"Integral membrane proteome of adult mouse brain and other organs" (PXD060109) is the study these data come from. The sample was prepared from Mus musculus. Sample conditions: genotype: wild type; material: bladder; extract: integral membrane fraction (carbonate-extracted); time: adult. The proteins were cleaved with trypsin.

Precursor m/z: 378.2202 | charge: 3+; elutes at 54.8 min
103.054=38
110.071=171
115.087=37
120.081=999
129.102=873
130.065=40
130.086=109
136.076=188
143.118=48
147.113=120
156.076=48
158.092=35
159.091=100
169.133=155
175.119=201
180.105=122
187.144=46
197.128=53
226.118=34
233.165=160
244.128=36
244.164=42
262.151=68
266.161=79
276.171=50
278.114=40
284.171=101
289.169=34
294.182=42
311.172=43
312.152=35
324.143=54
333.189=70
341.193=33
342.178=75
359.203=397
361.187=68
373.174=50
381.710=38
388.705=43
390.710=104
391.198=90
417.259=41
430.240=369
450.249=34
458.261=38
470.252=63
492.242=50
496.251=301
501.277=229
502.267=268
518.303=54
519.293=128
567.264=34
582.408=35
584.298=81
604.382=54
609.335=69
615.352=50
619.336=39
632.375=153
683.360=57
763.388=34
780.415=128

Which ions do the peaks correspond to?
{"175.12": "y1", "262.15": "y2", "359.20": "y3", "180.11": "y3^2+", "430.24": "y4", "501.28": "y5", "519.29": "b4", "632.38": "b5", "158.09": "y1-17", "341.19": "y3-18", "342.18": "y3-17", "502.27": "b4-17", "615.35": "b5-17", "604.38": "a5", "391.20": "internal LYN", "136.08": "Imm-Y"}

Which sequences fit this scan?
#1 KLYNIAAPSR (almost certain, 99%)

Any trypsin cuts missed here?
Count: 1. Location: after K1.